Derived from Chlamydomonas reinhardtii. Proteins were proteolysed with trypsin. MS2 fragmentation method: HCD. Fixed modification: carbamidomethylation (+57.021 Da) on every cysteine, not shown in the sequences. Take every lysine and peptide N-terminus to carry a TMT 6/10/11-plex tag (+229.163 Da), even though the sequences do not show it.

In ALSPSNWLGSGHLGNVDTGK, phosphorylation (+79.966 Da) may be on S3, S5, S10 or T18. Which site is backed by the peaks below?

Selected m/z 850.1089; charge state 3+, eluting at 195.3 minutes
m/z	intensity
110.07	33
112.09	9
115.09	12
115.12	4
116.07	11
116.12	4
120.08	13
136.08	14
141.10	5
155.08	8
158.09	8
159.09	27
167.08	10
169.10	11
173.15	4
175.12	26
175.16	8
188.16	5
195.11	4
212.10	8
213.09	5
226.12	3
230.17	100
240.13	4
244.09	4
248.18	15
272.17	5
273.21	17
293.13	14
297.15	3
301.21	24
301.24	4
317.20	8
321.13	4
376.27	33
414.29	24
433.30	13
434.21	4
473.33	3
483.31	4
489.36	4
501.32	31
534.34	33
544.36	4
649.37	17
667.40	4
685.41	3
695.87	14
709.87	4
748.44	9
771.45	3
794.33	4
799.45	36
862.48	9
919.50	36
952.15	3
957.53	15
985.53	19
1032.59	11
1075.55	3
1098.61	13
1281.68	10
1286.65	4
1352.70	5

S10 carries the modification: ALSPSNWLGS[+79.9663]GHLGNVDTGK. The ion evidence from b6 at 799.45, b7 at 985.53 and b8 at 1098.61 matches a modified S10 and not a modification on S5. The observation of b3 at 501.32, b6 at 799.45 and b7 at 985.53 is consistent with S10 and inconsistent with S3. y3 at 534.34, y4 at 649.37 and y7 at 919.50 can be matched with the modification on S10, but not with it on T18.

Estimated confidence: 0.90
Labelled peaks: tag ion at 230.17, y7 at 919.50, b6 at 799.45, y3 at 534.34, Imm-H at 110.07, y1 at 376.27, b3 at 501.32, Imm-W at 159.09, b1 at 301.21, b2 at 414.29, b7 at 985.53, a1 at 273.21, y4 at 649.37, a7 at 957.53, y2 at 433.30, b8 at 1098.61, y8 at 1032.59, b11-H3PO4 at 1281.68, y5 at 748.44, y6 at 862.48, y12-H3PO4 at 1352.70, b12-H3PO4++ at 709.87, b3-H2O at 483.31, b5-H2O at 667.40, a6 at 771.45, a3 at 473.33, b5 at 685.41, y19-H3PO4++ at 1075.55